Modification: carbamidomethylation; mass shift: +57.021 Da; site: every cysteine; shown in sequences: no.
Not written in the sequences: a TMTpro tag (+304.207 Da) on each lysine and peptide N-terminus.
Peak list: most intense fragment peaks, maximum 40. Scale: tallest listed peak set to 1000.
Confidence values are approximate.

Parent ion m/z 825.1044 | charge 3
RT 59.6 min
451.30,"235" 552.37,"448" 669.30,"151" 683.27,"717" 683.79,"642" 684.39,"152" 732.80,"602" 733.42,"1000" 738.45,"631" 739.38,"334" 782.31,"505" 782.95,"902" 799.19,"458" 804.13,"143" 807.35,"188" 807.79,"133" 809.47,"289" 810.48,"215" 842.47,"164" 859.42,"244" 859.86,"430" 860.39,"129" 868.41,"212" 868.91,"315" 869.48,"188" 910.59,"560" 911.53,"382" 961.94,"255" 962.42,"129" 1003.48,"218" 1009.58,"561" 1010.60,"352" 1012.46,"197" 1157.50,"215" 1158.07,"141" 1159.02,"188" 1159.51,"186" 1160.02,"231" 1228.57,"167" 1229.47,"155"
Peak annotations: 451.30: y1 +K, 552.37: y2 +T, 738.45: y3 +W, 809.47: y4 +A, 910.59: y5 +T, 1009.58: y6 +V, 842.47: b5, 1228.57: b9, 683.27: b10++ +H, 732.80: b11++ +V, 782.31: b12++ +V, 868.91: b14++ +TA, 961.94: b15++ +W, 1012.46: b16++ +T, 859.42: b14-H2O++, 739.38: y3 isotope, 911.53: y5 isotope, 1010.60: y6 isotope, 1229.47: b9 isotope
Potential peptides:
- GEVHDEAGEHVVTAWTK (confident, 99%)
Mods: only the fixed ones
Monoisotopic mass: 2472.2894 Da
Intensity explained: 53%
Bond coverage: 9 of 16
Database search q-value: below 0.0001
Source protein: UPF0336 protein KY5_4769 (KY5_4769, A0A291QE55)
Neutral mass: 2472.291 Da
Stretches of unproven order: G1-D5, E6-E9

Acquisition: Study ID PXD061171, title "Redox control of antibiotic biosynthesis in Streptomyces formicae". Sampled organism(s): Streptomyces formicae. Sample conditions: material: whole-cell biomass; medium: SFM agar; time: 5 days growth. Digestion of the proteins employed trypsin. Fragmentation by CID; spectra measured on Orbitrap Eclipse. MS2 resolution: low (0.5 m/z tolerance).